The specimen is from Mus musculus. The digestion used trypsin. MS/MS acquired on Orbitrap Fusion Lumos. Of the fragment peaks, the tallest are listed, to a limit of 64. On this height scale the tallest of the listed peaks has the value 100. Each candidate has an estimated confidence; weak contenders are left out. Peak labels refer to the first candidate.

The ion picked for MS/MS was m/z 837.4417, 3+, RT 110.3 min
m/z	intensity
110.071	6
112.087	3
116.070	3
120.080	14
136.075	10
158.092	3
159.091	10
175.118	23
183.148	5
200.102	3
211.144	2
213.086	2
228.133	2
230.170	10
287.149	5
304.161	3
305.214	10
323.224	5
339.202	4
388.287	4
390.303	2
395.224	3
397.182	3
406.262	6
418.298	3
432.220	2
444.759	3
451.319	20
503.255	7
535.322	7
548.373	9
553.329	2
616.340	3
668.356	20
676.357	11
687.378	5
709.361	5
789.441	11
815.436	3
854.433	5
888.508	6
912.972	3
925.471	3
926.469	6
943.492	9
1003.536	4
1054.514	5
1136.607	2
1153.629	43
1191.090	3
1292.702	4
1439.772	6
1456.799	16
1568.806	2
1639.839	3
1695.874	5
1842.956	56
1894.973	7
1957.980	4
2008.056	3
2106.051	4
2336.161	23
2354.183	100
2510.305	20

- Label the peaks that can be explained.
  Imm-R-NH3 at 112.09, Imm-F at 120.08, y1-NH3 at 158.09, Imm-W at 159.09, y1 at 175.12, internal PI-CO at 183.15, internal QA at 200.10, internal PI at 211.14, y2 at 304.16, intact tag at 305.21, internal PIQ at 339.20, b1 at 406.26, y3 at 432.22, y4 at 503.26, b2-H2O at 535.32, b2 at 553.33, y5 at 616.34, b3 at 668.36, y6 at 687.38, y7 at 815.44, b4 at 854.43, y15-H2O 2+ at 912.97, b5 at 925.47, y8-NH3 at 926.47, y8 at 943.49, b6 at 1054.51, y10-NH3 at 1136.61, y10 at 1153.63, y11-NH3 at 1292.70, y12-NH3 at 1439.77, y12 at 1456.80, y13-NH3 at 1568.81, y14-NH3 at 1639.84, b11 at 1695.87, y15 at 1842.96, b13 at 1894.97, y16 at 1957.98, b14 at 2008.06, prec at 2510.31

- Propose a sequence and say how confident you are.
  (+304.21)-TFDWAEFRPIQQALAQER (prob. 99%)

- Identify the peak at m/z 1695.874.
  m/z 1695.874 = b11; the first 11 residues (TFDWAEFRPIQ), charge 1+.

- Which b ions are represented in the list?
  b1, b2, b3, b4, b5, b6, b11, b13 and b14.

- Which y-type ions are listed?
  y1, y2, y3, y4, y5, y6, y7, y8, y10, y12, y15 and y16.

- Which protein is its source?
  Myosin phosphatase Rho-interacting protein (Mprip, P97434), residues 540 to 557 (other genes whose proteins hold it: 2).